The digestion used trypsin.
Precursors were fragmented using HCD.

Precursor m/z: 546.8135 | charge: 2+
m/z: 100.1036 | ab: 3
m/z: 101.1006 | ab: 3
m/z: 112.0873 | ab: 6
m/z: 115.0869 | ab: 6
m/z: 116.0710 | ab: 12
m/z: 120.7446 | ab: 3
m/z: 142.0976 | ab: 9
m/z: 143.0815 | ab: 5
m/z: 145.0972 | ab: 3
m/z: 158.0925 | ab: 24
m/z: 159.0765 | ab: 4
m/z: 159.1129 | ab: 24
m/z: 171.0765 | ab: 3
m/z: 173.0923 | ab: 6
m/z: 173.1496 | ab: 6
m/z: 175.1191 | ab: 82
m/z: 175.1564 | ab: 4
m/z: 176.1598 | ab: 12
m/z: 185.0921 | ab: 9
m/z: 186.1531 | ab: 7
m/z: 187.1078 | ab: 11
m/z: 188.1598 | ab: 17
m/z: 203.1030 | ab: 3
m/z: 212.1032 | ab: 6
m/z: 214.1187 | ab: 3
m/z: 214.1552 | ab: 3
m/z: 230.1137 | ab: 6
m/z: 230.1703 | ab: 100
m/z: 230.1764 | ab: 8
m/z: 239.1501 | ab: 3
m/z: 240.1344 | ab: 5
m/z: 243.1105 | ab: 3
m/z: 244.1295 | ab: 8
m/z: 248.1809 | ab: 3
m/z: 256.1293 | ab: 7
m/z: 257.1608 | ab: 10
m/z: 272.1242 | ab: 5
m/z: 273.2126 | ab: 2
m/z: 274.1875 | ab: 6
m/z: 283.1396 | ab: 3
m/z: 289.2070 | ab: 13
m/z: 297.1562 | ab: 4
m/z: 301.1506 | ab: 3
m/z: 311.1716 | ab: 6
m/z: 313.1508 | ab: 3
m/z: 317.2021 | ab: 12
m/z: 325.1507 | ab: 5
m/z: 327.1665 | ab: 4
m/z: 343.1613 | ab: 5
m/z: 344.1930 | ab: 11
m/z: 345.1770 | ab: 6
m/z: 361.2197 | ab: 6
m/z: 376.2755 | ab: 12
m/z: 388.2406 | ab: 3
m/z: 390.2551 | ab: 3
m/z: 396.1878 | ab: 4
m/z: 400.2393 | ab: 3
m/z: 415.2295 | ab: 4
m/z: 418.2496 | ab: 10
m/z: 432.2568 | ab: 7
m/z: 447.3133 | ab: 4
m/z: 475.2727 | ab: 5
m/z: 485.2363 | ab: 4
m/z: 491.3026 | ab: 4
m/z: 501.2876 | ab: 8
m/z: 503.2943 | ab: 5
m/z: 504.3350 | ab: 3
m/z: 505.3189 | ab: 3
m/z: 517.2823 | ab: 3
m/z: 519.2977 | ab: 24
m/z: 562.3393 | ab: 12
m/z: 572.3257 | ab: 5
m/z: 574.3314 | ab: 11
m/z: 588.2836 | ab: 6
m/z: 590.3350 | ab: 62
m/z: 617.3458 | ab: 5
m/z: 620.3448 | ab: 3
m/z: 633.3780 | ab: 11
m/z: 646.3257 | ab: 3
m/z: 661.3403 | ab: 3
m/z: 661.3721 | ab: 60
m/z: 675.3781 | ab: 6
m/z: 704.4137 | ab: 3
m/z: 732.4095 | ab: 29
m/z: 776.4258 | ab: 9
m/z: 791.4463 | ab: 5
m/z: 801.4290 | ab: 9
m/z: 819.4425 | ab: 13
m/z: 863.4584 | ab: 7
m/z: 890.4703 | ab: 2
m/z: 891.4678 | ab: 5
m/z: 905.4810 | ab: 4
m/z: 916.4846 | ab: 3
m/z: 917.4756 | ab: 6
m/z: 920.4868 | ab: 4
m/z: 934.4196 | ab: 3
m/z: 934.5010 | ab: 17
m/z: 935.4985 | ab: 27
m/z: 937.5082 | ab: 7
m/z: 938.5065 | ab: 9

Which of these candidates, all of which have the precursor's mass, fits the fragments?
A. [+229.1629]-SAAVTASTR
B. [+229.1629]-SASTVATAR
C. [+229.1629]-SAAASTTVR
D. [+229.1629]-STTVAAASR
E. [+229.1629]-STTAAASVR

Option E. b and y ions that find a matching peak: 4 for A, 6 for B, 7 for C, 7 for D and 15 for E.

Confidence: very strong
Annotation: y1 +R at 175.1191, y2 +V at 274.1875, y3 +S at 361.2197, y4 +A at 432.2568, y5 +A at 503.2943, y6 +A at 574.3314, y7 +T at 675.3781, y8 +T at 776.4258, b1 +[+229.1629]-S at 317.2021, b2 +T at 418.2496, b3 +T at 519.2977, b4 +A at 590.3350, b5 +A at 661.3721, b6 +A at 732.4095, b7 +S at 819.4425, y1-NH3 at 158.0925, y2-NH3 at 257.1608, y3-NH3 at 344.1930, y4-NH3 at 415.2295, b2-H2O at 400.2393, b3-H2O at 501.2876, b4-H2O at 572.3257, b7-H2O at 801.4290, a1 at 289.2070, a2 at 390.2551, a3 at 491.3026, a4 at 562.3393, a5 at 633.3780, a6 at 704.4137, a7 at 791.4463, int AA-CO at 115.0869, int AA at 143.0815, int TA-CO at 145.0972, int AS at 159.0765, int SV-CO at 159.1129, int TA at 173.0923, int TT-H2O at 185.0921, int SV at 187.1078, int TT at 203.1030, int AAS-H2O at 212.1032, int AAA at 214.1187, int AAS at 230.1137, int TAA at 244.1295, int AAAS at 301.1506, int TTAA at 345.1770, R-NH3 immonium at 112.0873, tag ion at 230.1703